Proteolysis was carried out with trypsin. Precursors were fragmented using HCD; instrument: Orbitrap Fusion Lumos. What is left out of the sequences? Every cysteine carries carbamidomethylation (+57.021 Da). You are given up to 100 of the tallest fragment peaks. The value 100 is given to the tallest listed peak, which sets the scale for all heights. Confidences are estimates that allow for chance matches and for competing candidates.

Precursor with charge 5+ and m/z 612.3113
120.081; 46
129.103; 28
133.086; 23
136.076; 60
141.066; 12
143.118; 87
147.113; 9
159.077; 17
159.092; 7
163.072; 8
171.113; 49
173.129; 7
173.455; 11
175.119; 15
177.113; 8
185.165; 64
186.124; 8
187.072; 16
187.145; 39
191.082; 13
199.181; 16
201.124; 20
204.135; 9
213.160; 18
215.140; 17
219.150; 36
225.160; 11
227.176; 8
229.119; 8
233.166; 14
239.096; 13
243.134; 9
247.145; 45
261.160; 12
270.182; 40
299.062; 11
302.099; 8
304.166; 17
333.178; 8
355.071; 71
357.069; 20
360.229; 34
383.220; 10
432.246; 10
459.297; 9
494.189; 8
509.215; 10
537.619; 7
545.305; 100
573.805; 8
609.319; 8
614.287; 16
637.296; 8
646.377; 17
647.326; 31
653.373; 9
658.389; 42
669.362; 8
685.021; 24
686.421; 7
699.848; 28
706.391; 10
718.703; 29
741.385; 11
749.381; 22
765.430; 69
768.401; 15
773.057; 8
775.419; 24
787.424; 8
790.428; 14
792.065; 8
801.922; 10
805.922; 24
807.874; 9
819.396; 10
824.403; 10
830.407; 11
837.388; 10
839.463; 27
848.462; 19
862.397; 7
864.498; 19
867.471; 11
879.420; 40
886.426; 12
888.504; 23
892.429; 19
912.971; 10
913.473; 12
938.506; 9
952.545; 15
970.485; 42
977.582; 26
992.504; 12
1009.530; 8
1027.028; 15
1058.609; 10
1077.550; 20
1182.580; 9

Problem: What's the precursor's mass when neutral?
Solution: 3056.520 Da, i.e. (m/z − 1.00728) × 5.

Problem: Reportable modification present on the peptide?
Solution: None.

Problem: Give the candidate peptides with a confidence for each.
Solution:
1. AVVIGEDGYTIDDVLVHDAHAVDDILHR - firm, 99%

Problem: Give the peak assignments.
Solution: [(175.119, "y1"), (653.373, "y5"), (768.401, "y6"), (867.471, "y7"), (938.506, "y8"), (573.805, "y10(2+)"), (699.848, "y12(2+)"), (749.381, "y13(2+)"), (805.922, "y14(2+)"), (537.619, "y14(3+)"), (912.971, "y16(2+)"), (970.485, "y17(2+)"), (647.326, "y17(3+)"), (1027.028, "y18(2+)"), (685.021, "y18(3+)"), (1077.550, "y19(2+)"), (718.703, "y19(3+)"), (773.057, "y20(3+)"), (792.065, "y21(3+)"), (830.407, "y22(3+)"), (892.429, "y24(3+)"), (171.113, "b2"), (270.182, "b3"), (741.385, "b8"), (886.426, "b9-H2O"), (143.118, "a2"), (302.099, "internal-GED"), (136.076, "imm. Y"), (913.473, "y16(2+) iso1")]
Probably co-isolated: VFIVPGFIFGK, 2+, precursor 612.36. Ions: y1 147.113, y2 204.135, b2 247.145, b3 360.229, b4 459.297, y7 765.430, y8 864.498, y9 977.582